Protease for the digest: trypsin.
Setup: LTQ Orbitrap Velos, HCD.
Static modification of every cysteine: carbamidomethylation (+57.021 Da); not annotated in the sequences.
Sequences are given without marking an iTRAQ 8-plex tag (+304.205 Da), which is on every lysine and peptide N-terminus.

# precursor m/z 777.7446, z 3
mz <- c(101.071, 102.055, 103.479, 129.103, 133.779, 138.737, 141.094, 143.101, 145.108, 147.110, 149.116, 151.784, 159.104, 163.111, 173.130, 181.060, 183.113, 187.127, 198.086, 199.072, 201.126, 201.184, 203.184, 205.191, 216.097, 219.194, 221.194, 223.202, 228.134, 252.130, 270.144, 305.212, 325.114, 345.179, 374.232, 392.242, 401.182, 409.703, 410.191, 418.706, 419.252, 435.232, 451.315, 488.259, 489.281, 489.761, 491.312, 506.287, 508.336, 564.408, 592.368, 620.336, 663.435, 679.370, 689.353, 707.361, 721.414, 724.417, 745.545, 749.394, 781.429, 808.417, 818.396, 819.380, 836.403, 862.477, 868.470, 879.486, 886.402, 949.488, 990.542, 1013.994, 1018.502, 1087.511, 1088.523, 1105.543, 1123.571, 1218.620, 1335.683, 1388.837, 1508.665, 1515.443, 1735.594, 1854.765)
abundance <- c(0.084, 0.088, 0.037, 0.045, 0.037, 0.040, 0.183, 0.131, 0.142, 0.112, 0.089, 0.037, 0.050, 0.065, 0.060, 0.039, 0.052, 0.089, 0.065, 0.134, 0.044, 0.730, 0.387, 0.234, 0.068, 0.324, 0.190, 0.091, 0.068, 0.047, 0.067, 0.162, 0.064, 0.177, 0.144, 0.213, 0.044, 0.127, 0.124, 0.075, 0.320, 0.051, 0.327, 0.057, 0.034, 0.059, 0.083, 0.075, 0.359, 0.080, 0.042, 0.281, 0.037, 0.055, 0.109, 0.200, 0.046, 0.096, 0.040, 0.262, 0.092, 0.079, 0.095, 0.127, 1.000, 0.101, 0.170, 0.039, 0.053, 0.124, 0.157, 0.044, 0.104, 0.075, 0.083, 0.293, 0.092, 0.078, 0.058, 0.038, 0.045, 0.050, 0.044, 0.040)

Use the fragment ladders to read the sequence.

The precursor's neutral mass is 2330.212 Da, given m/z 777.7446 and charge 3+.

y ions in order from the C-terminus, measured from water plus a proton (19.018):
y1 451.315: +432.297 = K(+304.21)
y2 508.336: +57.021 = G
y4 724.417: +216.081 = possibly D + T, or E + S
y5 781.429: +57.012 = G
y6 868.470: +87.041 = S
The whole peptide (MH+) lies 1462.75 above the last y ion, matching a gap, not read here

In the b series, reading runs from the N-terminus and begins at a proton (1.007):
b1 419.252: +418.245 = N with the terminal +304.21
b2 506.287: +87.035 = S
b3 620.336: +114.049 = N
b4 707.361: +87.025 = S
b5 836.403: +129.042 = E
b6 949.488: +113.085 = L/I
b8 1123.571: +174.083 = a gap consistent with S + S

Joining the ladders at b 1123.571 and y 868.470: 340.19 = a gap, not read here

Partial sequence: NSNSEL[gap 174.083][gap 340.19]SG[gap 216.081]GK. Leu and Ile weigh the same, so both are written L.

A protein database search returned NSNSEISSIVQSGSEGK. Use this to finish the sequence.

174.083 Da is SS, whose residues add up to 174.064.
340.19 Da is IVQ, whose residues add up to 340.211.
216.081 Da is SE, whose residues add up to 216.075.
Total: 2330.218 Da calculated, 2330.212 Da from the precursor.

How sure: 0.99
Annotation:
b5: 836.403
y2: 508.336
y1: 451.315
b1: 419.252
b8-H2O: 1105.543
b3: 620.336
b4: 707.361
y6: 868.470
intact tag: 305.212
b5-NH3: 819.380
b6: 949.488
b4-H2O: 689.353
b7-H2O: 1018.502
y4: 724.417
b5-H2O: 818.396
y5: 781.429
b8: 1123.571
immonium E: 102.055
immonium Q: 101.071
y2-NH3: 491.312
a5: 808.417
b9-H2O: 1218.620
b2: 506.287
y7-H2O²⁺: 489.761
b10: 1335.683
a4: 679.370